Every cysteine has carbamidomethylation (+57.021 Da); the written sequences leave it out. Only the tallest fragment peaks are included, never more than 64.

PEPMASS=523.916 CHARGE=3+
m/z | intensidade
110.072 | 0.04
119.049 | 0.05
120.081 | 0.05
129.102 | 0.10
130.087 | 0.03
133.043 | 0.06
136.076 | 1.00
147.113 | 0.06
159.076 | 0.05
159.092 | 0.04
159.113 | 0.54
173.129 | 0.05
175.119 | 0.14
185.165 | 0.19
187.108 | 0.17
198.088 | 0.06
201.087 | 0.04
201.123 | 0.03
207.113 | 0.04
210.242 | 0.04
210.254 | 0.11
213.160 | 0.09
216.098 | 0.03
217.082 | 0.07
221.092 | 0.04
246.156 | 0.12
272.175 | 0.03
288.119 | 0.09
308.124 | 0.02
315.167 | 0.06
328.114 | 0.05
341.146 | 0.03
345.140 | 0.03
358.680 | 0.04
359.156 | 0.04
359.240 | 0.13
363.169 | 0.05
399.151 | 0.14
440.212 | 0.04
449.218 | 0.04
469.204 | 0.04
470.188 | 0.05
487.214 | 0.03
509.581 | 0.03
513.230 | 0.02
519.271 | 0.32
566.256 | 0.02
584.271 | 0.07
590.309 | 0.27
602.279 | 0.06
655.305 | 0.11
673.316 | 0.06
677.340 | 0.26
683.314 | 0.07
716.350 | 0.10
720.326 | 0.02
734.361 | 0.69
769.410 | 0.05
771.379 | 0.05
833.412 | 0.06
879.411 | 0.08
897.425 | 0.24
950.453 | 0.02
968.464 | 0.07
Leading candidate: SVQSEAAYGSACLAR
Assignment confidence: 99%
Modifications: only the fixed ones
Chemical formula: C64H104N20O24S
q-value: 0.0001
Source protein: D-ribulose kinase (slr1420, P74524)
Protein positions: 405-419
Taxon: Synechocystis sp.
Residues the ladder does not order: S1-V2, S4-A6
Assignments: [(133.043, "Imm-C(cam)"), (136.076, "Imm-Y"), (159.076, "internal-SA"), (159.113, "a2"), (175.119, "y1"), (187.108, "b2"), (198.088, "internal-QS-H2O"), (201.087, "internal-EA"), (216.098, "internal-QS"), (217.082, "internal-SE"), (221.092, "internal-YG"), (246.156, "y2"), (288.119, "internal-SEA"), (308.124, "internal-YGS"), (315.167, "b3"), (345.140, "internal-QSE"), (358.680, "y7-H2O 2+"), (359.156, "internal-SEAA"), (359.240, "y3"), (363.169, "internal-AAYG"), (440.212, "y8-H2O 2+"), (449.218, "y8 2+"), (513.230, "b5-H2O"), (519.271, "y4"), (584.271, "b6-H2O"), (590.309, "y5"), (602.279, "b6"), (655.305, "b7-H2O"), (673.316, "b7"), (677.340, "y6"), (683.314, "y13-H2O 2+"), (716.350, "y7-H2O"), (734.361, "y7"), (879.411, "y8-H2O"), (897.425, "y8"), (950.453, "y9-H2O"), (968.464, "y9")]

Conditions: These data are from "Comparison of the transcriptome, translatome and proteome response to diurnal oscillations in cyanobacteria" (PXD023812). The sample is from Synechocystis sp. PCC 6803 substr. GT-I. Sample conditions: strain: PCC 6803 substrain GT-I; material: cells; medium: BG-11; setting: turbidostat photobioreactor, artificial day-night light regime, 7% CO2. Peptides were produced with trypsin as the protease. The peptide ions were fragmented by HCD; the mass spectrometer was Q Exactive HF.